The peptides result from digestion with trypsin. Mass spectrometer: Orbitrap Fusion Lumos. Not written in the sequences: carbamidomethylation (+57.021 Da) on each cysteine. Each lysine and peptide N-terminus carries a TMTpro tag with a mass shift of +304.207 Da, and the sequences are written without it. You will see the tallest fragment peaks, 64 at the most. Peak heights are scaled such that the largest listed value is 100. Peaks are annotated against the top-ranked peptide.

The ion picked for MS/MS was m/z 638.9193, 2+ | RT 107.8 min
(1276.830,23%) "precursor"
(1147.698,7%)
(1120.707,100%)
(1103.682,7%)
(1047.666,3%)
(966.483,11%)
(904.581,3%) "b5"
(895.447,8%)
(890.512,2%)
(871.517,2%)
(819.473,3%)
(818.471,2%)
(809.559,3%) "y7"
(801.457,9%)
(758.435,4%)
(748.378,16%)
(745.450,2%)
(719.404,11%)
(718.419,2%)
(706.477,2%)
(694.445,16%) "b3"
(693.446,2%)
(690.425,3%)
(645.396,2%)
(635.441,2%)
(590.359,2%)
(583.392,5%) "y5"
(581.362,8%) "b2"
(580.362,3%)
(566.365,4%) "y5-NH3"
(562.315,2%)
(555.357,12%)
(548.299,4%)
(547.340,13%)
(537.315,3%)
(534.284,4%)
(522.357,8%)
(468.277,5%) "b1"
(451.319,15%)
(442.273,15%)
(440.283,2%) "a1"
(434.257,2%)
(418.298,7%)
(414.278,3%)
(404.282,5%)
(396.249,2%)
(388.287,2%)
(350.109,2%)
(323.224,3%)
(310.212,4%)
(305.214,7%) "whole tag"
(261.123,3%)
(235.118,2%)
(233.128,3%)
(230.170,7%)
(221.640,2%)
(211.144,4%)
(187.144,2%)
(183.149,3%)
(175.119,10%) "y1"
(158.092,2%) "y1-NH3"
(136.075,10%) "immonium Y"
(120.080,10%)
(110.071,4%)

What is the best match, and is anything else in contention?
YLLPIVVR
Estimated confidence: probable